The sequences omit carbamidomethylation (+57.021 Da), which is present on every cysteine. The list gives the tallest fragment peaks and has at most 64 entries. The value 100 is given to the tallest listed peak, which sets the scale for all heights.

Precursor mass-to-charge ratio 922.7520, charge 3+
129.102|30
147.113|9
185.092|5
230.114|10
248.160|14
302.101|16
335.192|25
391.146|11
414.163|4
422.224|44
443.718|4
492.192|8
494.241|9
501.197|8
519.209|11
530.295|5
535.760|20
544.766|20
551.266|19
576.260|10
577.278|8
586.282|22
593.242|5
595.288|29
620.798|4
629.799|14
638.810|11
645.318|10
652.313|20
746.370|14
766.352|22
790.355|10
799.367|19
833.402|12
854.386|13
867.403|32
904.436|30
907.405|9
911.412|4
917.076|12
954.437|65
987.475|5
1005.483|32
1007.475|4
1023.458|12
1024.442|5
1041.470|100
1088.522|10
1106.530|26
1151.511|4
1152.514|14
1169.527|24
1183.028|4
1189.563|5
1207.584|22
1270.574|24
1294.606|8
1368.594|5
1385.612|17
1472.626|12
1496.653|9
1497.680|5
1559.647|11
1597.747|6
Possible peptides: {"KVSGSADTSATTTSSDTQSSTNTESSTK": 0.99}
Modifications: none | Monoisotopic mass: 2765.2323 Da | Matched intensity: 80% | Taxon: Liquorilactobacillus hordei | Precursor neutral mass: 2765.234 Da | Termini: one end was not made by the enzyme | Order not fixed by the main ion series: K1-A6
Peak labels: y10 = 1041.47, y9 = 954.44, y4 = 422.22, b11 = 1005.48, y8 = 867.40, y1-H2O = 129.10, b10 = 904.44, b13-H2O++ = 595.29, b12 = 1106.53, y3 = 335.19, y12 = 1270.57, y11 = 1169.53, y7 = 766.35, b13 = 1207.58, y6 = 652.31, b12-H2O++ = 544.77, b17++ = 799.37, y5 = 551.27, y13 = 1385.61, b8 = 746.37, y2 = 248.16, b18-H2O++ = 854.39, b9 = 833.40, y14 = 1472.63, y10-H2O = 1023.46, p-NH3+++ = 917.08, int. TSSD = 391.15, b14-H2O++ = 638.81, b17-H2O++ = 790.36, b7 = 645.32, b12-H2O = 1088.52, int. TQ = 230.11, y11-H2O++ = 576.26, b11-H2O++ = 494.24, y1 = 147.11, b14 = 1294.61, b11-H2O = 987.48, b13-H2O = 1189.56, y10-NH3 = 1024.44, b6 = 530.30, b10-H2O++ = 443.72, y11-H2O = 1151.51

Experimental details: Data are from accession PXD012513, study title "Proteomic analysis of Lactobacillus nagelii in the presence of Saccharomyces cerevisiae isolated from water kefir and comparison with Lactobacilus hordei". Cultures TCA-precipitated, acetone washed, urea lysis with glass-bead disruption, DTT reduction, chloroacetamide alkylation, trypsin digestion, C18 desalting; nanoLC C18 120 min gradient on Q Exactive HF, data-dependent HCD, label-free. Sample conditions: organism: Liquorilactobacillus hordei; strain: TMW 1.1822; material: whole culture cells; treatment: none (single culture); time: 10 hour; medium: water kefir medium. Enzyme: trypsin. Acquisition: HCD on Q Exactive HF.